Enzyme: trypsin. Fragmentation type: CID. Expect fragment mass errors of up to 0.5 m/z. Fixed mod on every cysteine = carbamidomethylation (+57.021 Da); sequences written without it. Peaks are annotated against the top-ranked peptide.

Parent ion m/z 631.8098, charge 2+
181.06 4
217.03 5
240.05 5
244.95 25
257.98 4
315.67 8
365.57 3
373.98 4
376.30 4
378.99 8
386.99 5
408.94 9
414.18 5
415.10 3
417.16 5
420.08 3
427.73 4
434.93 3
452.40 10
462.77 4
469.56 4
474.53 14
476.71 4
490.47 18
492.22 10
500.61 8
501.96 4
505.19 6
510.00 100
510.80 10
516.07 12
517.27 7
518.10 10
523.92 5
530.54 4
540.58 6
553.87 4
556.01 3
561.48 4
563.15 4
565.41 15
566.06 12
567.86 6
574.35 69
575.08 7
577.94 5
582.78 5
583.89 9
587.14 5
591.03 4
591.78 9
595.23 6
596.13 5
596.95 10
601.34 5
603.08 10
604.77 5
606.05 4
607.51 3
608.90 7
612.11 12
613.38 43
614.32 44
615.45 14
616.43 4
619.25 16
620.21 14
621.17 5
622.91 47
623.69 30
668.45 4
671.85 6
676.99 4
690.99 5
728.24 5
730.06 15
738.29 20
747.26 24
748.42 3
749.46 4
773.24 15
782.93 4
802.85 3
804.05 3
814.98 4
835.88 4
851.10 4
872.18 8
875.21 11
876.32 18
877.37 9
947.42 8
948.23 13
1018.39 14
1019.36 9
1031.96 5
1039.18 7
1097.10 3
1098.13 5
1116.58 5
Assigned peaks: 619.25 y5, 747.26 y6, 876.32 y7, 947.42 y8, 1018.39 y9, 510.00 y9 2+, 574.35 y10 2+, 244.95 b2, 386.99 b4, 516.07 b5, 773.24 b7, 217.03 a2, 622.91 parent-H2O 2+, 748.42 y6 isotope, 877.37 y7 isotope, 1019.36 y9 isotope
Top candidate: DEAAEKETLEK
ID confidence: secure
Alternatives: n/a
Mods: none; Explained intensity: 37%; Backbone bonds with an ion: 7 of 10; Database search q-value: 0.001; Order not shown by the fragments: T8-K11